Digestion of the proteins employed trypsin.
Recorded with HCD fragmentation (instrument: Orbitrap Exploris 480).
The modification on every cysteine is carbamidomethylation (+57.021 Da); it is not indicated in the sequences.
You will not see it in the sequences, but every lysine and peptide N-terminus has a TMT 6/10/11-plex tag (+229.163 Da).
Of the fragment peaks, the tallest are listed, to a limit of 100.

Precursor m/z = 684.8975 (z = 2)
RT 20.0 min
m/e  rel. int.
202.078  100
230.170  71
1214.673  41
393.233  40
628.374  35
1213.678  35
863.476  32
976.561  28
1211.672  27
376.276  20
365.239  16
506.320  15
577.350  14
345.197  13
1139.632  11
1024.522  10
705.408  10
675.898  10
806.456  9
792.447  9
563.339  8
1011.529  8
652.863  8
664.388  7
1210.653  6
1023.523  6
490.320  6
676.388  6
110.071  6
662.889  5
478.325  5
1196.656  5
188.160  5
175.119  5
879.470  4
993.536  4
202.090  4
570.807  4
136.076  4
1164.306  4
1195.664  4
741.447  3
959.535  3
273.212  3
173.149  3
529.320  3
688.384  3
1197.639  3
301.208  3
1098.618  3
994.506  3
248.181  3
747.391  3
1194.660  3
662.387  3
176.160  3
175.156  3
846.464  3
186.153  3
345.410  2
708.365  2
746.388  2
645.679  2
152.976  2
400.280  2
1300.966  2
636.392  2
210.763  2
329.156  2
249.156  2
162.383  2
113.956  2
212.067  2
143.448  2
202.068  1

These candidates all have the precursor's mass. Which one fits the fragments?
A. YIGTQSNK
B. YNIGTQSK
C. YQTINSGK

Pick A, YIGTQSNK.

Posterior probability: 0.99
Matched peaks: 376.276 -> y1, 490.320 -> y2, 577.350 -> y3, 705.408 -> y4, 806.456 -> y5, 863.476 -> y6, 976.561 -> y7, 393.233 -> b1, 506.320 -> b2, 563.339 -> b3, 664.388 -> b4, 792.447 -> b5, 879.470 -> b6, 688.384 -> y4-NH3, 959.535 -> y7-NH3, 365.239 -> a1, 478.325 -> a2, 636.392 -> a4, 675.898 -> p-H2O 2+, 676.388 -> p-NH3 2+, 136.076 -> imm Y, 230.170 -> whole tag